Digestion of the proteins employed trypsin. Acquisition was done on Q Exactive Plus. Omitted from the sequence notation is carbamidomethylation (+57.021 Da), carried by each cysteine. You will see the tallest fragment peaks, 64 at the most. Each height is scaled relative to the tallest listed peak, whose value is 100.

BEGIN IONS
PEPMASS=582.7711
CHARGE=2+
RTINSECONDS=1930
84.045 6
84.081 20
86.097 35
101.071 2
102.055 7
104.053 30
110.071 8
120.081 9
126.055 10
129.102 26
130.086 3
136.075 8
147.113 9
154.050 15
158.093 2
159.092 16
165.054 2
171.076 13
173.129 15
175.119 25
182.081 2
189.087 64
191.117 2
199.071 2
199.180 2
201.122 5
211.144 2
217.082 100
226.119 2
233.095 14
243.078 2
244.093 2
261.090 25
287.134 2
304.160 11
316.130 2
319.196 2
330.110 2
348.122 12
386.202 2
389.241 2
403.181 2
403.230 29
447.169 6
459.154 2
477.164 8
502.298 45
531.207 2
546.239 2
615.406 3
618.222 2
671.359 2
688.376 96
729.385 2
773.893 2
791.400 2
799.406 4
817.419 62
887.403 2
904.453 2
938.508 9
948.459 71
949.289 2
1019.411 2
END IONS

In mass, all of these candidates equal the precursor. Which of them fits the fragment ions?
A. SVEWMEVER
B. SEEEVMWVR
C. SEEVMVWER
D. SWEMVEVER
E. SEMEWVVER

SEMEWVVER (E). The b and y ion matches total 3 for A, 3 for B, 4 for C, 3 for D and 10 for E.

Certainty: confident
Fragment annotation: 175.12 = y1 +R | 304.16 = y2 +E | 403.23 = y3 +V | 502.30 = y4 +V | 688.38 = y5 +W | 817.42 = y6 +E | 948.46 = y7 +M | 217.08 = b2 +SE | 348.12 = b3 +M | 477.16 = b4 +E | 158.09 = y1-NH3 | 287.13 = y2-NH3 | 386.20 = y3-NH3 | 799.41 = y6-H2O | 199.07 = b2-H2O | 330.11 = b3-H2O | 459.15 = b4-H2O | 189.09 = a2 | 233.10 = internal-EM-CO | 243.08 = internal-EM-H2O | 261.09 = internal-EM | 316.13 = internal-EW | 447.17 = internal-MEW | 546.24 = internal-MEWV | 84.05 = imm(E-H2O) | 102.06 = imm(E) | 104.05 = imm(M) | 159.09 = imm(W)